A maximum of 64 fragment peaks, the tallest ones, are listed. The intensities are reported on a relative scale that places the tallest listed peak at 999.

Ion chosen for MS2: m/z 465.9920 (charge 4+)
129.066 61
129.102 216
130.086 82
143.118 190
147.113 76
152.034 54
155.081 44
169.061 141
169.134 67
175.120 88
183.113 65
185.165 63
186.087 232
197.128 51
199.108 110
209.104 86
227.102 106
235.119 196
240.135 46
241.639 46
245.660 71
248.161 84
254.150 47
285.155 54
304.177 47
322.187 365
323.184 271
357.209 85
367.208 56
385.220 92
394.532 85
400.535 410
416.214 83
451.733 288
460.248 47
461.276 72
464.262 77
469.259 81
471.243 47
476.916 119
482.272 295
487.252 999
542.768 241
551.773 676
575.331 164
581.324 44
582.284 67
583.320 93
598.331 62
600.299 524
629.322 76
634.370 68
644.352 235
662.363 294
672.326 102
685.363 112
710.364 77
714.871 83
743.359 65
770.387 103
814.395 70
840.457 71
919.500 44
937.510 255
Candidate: LAHPVGSPEAAADRQWR (confident, 99%)
Modified residues: none | Monoisotopic mass: 1859.9391 Da | Explained intensity: 62% | Taxon: Caulobacter vibrioides | Precursor neutral mass: 1859.939 Da
Matched peaks:
487.252 → y(8)++
551.773 → y(9)++
600.299 → y(10)++
400.535 → y(10)+++
322.187 → b(3)
662.363 → b(7)
451.733 → y(7)++
323.184 → y(4)++
542.768 → y(9)-H2O++
644.352 → b(7)-H2O
235.119 → HP internal
575.331 → b(6)
199.108 → PE-CO internal
227.102 → PE internal
770.387 → y(14)++
672.326 → y(12)++
175.120 → y(1)
209.104 → AH internal
416.214 → y(6)++
814.395 → y(6)-NH3
634.370 → a(7)
169.134 → PV-CO internal
743.359 → y(5)-NH3
197.128 → PV internal
471.243 → b(10)-H2O++
254.150 → PVG internal
304.177 → b(3)-H2O

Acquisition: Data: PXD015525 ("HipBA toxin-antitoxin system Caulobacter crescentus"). The sample originates from Caulobacter vibrioides NA1000. Sample details: strain: NA1000; material: cells; genotype: wild type; time: exponential phase; medium: PYE; extract: SCX fraction, IMAC phosphopeptide enrichment. Protein cleavage by trypsin. Peptides were fragmented with HCD and the spectra were recorded on Q Exactive.